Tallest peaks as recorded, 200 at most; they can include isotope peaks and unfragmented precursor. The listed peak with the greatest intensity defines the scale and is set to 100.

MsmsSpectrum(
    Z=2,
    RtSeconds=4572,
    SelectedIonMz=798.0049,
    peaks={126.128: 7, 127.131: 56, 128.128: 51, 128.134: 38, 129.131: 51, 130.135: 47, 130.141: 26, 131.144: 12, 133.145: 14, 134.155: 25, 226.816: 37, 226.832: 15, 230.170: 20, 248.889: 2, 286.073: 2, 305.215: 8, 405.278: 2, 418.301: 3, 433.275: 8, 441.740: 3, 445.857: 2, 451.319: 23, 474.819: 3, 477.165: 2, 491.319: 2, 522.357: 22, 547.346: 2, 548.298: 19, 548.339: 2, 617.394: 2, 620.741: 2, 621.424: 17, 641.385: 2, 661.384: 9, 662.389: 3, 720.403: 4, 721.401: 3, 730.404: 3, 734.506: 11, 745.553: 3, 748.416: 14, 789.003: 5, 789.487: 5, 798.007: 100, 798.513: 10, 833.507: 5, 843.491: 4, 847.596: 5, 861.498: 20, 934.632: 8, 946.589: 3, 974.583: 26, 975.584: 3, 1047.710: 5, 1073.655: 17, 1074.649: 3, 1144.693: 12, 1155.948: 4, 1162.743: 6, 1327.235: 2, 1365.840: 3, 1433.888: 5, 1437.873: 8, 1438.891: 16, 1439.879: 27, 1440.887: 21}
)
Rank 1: (+304.21)-QDLSLLVAK(+304.21), probability 0.99
Molecular formula: C60[13C]14H129N13[15N]4O20
Calculated monoisotopic mass: 1593.9951 Da
Error: +0.1 ppm
Share of listed intensity explained: 78%
Bonds covered: 8 of 8
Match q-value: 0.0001
Residues the ladder does not order: none
What each peak is: reporter 126.128, reporter 127.131, reporter 128.128, reporter 128.134, reporter 129.131, reporter 130.135, reporter 130.141, reporter 131.144, reporter 133.145, reporter 134.155, tag ion 305.215, a1 405.278, b1 433.275, y1 451.319, y2 522.357, b2 548.298, y3 621.424, b3 661.384, b3 13C 662.389, b4-H2O 730.404, y4 734.506, b4 748.416, p-H2O++ 789.003, p-NH3++ 789.487, p++ 798.007, p++ 13C 798.513, a5 833.507, b5-H2O 843.491, y5 847.596, b5 861.498, y6 934.632, a6 946.589, b6 974.583, b6 13C 975.584, y7 1047.710, b7 1073.655, b7 13C 1074.649, b8 1144.693, y8 1162.743

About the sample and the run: Digestion was done with trypsin. The instrument in this experiment was Orbitrap Fusion Lumos.